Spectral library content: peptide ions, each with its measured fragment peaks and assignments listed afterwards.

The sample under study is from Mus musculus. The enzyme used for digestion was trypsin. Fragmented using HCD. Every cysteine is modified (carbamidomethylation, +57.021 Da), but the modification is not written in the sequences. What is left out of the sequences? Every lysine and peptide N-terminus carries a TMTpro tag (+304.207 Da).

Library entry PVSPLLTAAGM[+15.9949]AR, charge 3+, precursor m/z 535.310
[145.097,10] (int(TA-CO));
[173.092,8] (int(TA));
[175.119,10] (y1);
[183.149,17] (int(PL-CO));
[187.144,6] (int(LT-CO));
[187.640,3];
[197.128,6] (int(LT-H2O));
[211.144,13] (int(PL));
[215.139,8] (int(LT));
[246.156,3] (y2);
[252.134,3];
[285.682,15];
[294.688,4];
[305.214,8] (whole tag);
[324.228,3] (int(PLL));
[334.209,23];
[343.214,13];
[386.214,18] (y4-CH4SO);
[394.708,3] (y8-H2O^2+);
[399.756,7];
[402.246,4];
[407.265,11];
[418.298,3];
[450.213,32] (y4);
[451.320,3];
[457.252,31] (y5-CH4SO);
[473.341,6] (a2);
[497.819,8];
[499.776,5] (y10-H2O^2+);
[501.336,29] (b2);
[505.330,5];
[506.822,9];
[515.331,6];
[519.336,3];
[521.250,54] (y5);
[528.289,27] (y6-CH4SO);
[533.336,4];
[560.373,5] (a3);
[569.355,3];
[570.357,76] (b3-H2O);
[574.353,10];
[587.364,5];
[588.368,87] (b3);
[592.287,40] (y6);
[592.362,20];
[629.336,42] (y7-CH4SO);
[629.374,17];
[693.334,67] (y7);
[703.320,3];
[724.409,6];
[742.413,16];
[742.463,4];
[760.453,8];
[770.510,11] (a5);
[788.408,9] (y8-H2O);
[797.502,5];
[798.504,100] (b5);
[806.419,23] (y8);
[843.500,12];
[855.506,3] (y9-CH4SO);
[861.505,3];
[901.493,4] (y9-H2O);
[911.588,12] (b6);
[919.501,4] (y9)
Est. probability: 99%